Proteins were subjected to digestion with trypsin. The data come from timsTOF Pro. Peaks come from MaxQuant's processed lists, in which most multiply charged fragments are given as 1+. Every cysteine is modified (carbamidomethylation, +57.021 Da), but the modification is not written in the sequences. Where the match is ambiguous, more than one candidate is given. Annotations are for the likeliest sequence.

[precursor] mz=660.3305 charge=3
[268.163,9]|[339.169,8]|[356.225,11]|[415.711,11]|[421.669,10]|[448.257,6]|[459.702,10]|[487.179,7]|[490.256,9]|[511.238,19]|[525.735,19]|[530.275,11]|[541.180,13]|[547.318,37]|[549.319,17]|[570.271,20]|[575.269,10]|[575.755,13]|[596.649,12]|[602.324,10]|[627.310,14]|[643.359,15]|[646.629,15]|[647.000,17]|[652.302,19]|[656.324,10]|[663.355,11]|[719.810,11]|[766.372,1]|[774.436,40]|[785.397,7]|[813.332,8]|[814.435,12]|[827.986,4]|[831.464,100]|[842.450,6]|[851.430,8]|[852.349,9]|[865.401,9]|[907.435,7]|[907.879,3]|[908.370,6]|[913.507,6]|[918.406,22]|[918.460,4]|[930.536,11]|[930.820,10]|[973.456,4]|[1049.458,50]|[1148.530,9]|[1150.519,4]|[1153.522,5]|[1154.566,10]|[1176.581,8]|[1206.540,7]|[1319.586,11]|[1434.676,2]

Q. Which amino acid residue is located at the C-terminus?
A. It is arginine (R).

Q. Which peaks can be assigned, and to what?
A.
448.26: y(4)
547.32: y(5) +V
774.44: y(7) +NL
831.46: y(8) +G
930.54: y(9) +V
1176.58: y(11) +DM
530.28: b(4)
643.36: b(5) +I
918.41: b(7) +CD
459.70: b(7)^2+
1049.46: b(8) +M
1148.53: b(9) +V
1319.59: b(11) +GN
766.37: b(13)^2+ +LV
814.44: y(8)-NH3
913.51: y(9)-NH3

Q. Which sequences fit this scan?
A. FRPEICDMVGNLVSVSR
Reliability: 99%

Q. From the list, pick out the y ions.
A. y4, y5, y7, y8, y9 and y11.

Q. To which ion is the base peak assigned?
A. Ion y(8) is the peak at m/z 831.464: the last 8 residues (GNLVSVSR), charge 1+.

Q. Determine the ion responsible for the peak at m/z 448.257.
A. That's y(4) at m/z 448.257, in other words the last 4 residues (SVSR), charge 1+.

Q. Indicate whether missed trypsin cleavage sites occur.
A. Zero.